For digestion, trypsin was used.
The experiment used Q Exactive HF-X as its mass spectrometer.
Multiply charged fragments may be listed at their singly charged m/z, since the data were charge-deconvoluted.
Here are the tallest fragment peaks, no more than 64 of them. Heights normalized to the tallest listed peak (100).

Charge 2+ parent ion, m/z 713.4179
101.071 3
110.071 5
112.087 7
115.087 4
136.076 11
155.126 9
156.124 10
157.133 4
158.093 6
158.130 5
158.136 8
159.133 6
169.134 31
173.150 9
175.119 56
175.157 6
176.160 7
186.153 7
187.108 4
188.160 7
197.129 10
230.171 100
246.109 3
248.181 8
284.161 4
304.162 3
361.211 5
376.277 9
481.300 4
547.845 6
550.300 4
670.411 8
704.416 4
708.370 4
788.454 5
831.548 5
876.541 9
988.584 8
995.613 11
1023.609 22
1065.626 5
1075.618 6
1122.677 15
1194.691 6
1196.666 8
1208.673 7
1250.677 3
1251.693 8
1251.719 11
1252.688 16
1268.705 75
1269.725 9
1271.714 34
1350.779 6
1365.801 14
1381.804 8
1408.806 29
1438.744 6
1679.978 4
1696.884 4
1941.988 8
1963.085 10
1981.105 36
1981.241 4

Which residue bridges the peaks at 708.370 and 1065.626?
It works out to 357.256, which fits lysine (K) with a TMT 6/10/11-plex tag (residue mass 357.258).

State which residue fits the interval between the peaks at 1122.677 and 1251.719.
Observed difference: 129.042. Matching residue: glutamate (E). Residue mass: 129.043.

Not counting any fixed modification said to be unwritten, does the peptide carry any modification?
Reportable modification: yes; a TMT 6/10/11-plex tag on the N-terminus and a TMT 6/10/11-plex tag on K2.

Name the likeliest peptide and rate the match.
[TMT6plex]-MK[TMT6plex]GTFVER
ID confidence: 98%

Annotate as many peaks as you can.
112.087 is R-NH3 immonium; 158.093 is y1-NH3; 175.119 is y1; 230.171 is cleaved tag; 304.162 is y2; 361.211 is b1; 550.300 is y4; 704.416 is p-H2O++; 708.370 is y6; 876.541 is b4; 995.613 is a5; 1023.609 is b5; 1065.626 is y7; 1122.677 is b6; 1251.719 is b7

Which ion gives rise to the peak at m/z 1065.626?
The peak at m/z 1065.626 is the ion y7, which here means the last 7 residues (KGTFVER), charge 1+.

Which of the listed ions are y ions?
y1, y2, y4, y6 and y7.

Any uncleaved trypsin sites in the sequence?
Yes: after K2 (1 in all).